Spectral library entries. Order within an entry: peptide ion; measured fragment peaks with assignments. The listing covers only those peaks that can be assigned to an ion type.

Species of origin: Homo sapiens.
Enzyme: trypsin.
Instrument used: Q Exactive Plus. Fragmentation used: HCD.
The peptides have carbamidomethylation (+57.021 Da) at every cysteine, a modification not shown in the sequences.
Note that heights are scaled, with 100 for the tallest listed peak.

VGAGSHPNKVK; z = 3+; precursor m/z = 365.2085
848.45 ... 7% b9,
830.42 ... 8% b9-H2O,
722.44 ... 6% y6,
585.37 ... 53% y5,
568.35 ... 6% y5-NH3,
497.78 ... 22% y10²⁺,
488.32 ... 5% y4,
469.27 ... 6% y9²⁺,
439.27 ... 26% int(PNKV),
433.75 ... 8% y8²⁺,
424.73 ... 5% b9²⁺,
374.28 ... 5% y3,
361.72 ... 8% y6²⁺,
353.16 ... 6% int(AGSH),
352.16 ... 5% b8-NH3²⁺,
342.22 ... 4% int(NKV),
340.20 ... 26% int(PNK),
282.12 ... 6% int(GSH),
273.12 ... 4% int(GAGS),
264.11 ... 5% int(GSH-H2O),
246.18 ... 12% y2,
243.15 ... 6% int(NK),
235.12 ... 5% int(HP),
228.17 ... 4% y2-H2O,
225.10 ... 9% int(SH),
212.10 ... 13% int(PN),
186.09 ... 4% int(GAG),
157.10 ... 17% b2,
147.11 ... 41% y1,
130.09 ... 36% y1-NH3,
129.10 ... 100% a2,
129.07 ... 18% int(GA)
P(correct): 0.99

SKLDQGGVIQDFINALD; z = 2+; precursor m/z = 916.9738
1401.74 ... 11% b13,
1288.66 ... 28% b12,
1141.59 ... 36% b11,
1026.56 ... 12% b10,
898.50 ... 41% b9,
793.91 ... 33% b15²⁺,
785.42 ... 48% b8,
757.42 ... 11% a8,
571.30 ... 32% b11²⁺,
504.25 ... 14% int(IQDF),
446.24 ... 13% int(FINA),
444.25 ... 23% b4,
391.16 ... 18% int(QDF),
376.19 ... 11% int(DFI),
357.18 ... 30% int(LDQ),
329.22 ... 13% b3,
311.21 ... 11% b3-H2O,
299.17 ... 72% int(INA),
247.13 ... 39% y2,
229.12 ... 11% y2-H2O,
216.13 ... 31% b2,
120.08 ... 100% F immonium
P(correct): 0.99

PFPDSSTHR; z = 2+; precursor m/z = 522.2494
946.44 ... 5% y8,
799.37 ... 89% y7,
782.35 ... 6% y7-NH3,
781.36 ... 5% y7-H2O,
702.31 ... 21% y6,
685.29 ... 2% y6-NH3,
684.30 ... 2% y6-H2O,
625.26 ... 3% int(PDSSTH),
587.29 ... 46% y5,
570.26 ... 2% y5-NH3,
569.28 ... 3% y5-H2O,
500.26 ... 4% y4,
473.72 ... 4% y8²⁺,
413.23 ... 3% y3,
400.19 ... 32% y7²⁺,
391.18 ... 5% y7-H2O²⁺,
312.18 ... 4% y2,
300.12 ... 2% int(PDS),
295.15 ... 2% y2-NH3,
294.15 ... 1% y5²⁺,
245.13 ... 20% b2,
239.11 ... 1% int(TH),
217.13 ... 100% a2,
213.09 ... 9% int(PD),
185.09 ... 6% int(PD-CO),
175.12 ... 22% y1,
158.09 ... 2% y1-NH3,
120.08 ... 17% F immonium
P(correct): 0.99